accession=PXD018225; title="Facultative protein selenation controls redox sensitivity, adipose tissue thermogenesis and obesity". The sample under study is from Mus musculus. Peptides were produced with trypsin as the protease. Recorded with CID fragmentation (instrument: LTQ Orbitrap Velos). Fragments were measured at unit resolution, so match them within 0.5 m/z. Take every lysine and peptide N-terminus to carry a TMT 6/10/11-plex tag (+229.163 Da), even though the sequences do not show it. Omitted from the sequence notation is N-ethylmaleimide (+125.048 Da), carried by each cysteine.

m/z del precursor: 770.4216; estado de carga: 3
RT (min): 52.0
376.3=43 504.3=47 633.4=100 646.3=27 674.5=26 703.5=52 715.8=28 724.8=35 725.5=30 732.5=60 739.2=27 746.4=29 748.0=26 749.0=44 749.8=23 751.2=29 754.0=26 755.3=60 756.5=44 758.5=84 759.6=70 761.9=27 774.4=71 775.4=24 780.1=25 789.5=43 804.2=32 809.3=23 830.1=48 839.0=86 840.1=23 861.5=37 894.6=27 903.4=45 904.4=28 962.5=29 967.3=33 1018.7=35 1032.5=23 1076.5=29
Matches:
  VSSLSAPFSQNTEVEQK (0.99)
Formula: C95[13C]8H167N23[15N]2O34
Calculated monoisotopic mass: 2308.2316 Da
Explained intensity: 60%
Bonds covered: 10 of 16
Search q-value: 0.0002
From protein: Bridge-like lipid transfer protein family member 2 (Bltp2, Q5SYL3)
Residues whose order the peaks leave open: V1-S5, P7-F8, S9-Q10
Fragment matches:
* 376.3 = y1+
* 504.3 = y2+
* 633.4 = y3+
* 646.3 = y9++
* 674.5 = b11++
* 703.5 = b5+
* 715.8 = b12-H2O++
* 724.8 = b12++
* 732.5 = y4+
* 746.4 = a6+
* 774.4 = b6+
* 775.4 = b6+ iso1
* 789.5 = b13++
* 804.2 = y12++
* 830.1 = b14-H2O++
* 839.0 = b14++
* 861.5 = y5+
* 894.6 = b15-H2O++
* 903.4 = b15++
* 962.5 = y6+
* 1018.7 = b8+
* 1076.5 = y7+